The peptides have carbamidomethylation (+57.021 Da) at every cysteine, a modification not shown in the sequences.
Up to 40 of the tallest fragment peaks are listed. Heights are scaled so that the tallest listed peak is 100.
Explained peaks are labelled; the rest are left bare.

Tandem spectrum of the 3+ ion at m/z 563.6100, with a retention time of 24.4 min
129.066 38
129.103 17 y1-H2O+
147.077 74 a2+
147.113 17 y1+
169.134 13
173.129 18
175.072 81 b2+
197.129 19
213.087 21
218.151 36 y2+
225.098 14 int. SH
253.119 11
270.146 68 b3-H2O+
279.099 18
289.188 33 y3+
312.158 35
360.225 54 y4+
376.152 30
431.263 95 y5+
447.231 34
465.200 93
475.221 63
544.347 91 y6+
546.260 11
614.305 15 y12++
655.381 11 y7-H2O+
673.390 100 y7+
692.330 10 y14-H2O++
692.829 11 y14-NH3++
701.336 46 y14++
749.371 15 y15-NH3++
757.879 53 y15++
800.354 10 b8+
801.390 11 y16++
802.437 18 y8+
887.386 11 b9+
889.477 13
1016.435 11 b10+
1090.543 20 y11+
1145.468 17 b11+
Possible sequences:
1. SSLSSHSNSEELAAAAK, 99%
PTMs: none
Molecular formula: C68H113N21O29
Monoisotopic mass: 1687.8013 Da
Matched intensity: 69%
From protein: Disabled homolog 2-interacting protein (DAB2IP, Q5VWQ8)
Location: 855-871
Protein's organism: Homo sapiens
Order not shown by the fragments: S7-N8

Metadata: Sample: Homo sapiens. Fragmentation by HCD.